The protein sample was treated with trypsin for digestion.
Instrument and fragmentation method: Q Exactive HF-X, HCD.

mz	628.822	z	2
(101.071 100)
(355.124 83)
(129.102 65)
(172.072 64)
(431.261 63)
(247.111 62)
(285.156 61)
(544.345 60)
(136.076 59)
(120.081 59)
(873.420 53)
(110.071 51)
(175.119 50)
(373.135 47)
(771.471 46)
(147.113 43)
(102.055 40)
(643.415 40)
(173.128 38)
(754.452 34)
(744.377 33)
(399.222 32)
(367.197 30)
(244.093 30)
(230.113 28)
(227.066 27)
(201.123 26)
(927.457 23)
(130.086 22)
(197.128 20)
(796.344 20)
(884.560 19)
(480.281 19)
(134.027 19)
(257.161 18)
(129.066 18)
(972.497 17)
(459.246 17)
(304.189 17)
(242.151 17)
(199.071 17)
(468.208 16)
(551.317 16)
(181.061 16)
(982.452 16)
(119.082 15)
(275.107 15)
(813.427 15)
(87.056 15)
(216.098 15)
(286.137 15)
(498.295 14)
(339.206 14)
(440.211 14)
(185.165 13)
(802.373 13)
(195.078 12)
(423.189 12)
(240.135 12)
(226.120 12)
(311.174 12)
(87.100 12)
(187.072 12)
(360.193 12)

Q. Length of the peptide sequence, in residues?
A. Residues: 11.

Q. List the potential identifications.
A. {"GNLVEGLDFHR": "99%"}

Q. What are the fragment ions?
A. 87.056 = immonium N | 102.055 = immonium E | 110.071 = immonium H | 120.081 = immonium F | 172.072 = b2 | 175.119 = y1 | 257.161 = a3 | 285.156 = b3 | 286.137 = internal-VEG | 367.197 = b4-NH3 | 399.222 = internal-LVEG | 459.246 = y3 | 744.377 = y6 | 873.420 = y7 | 927.457 = b9-H2O | 972.497 = y8

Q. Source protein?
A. Calcium/calmodulin-dependent protein kinase type II subunit alpha (Camk2a, P11798, Mus musculus), residues 386 to 396; the same sequence is also encoded elsewhere (other genes: 1).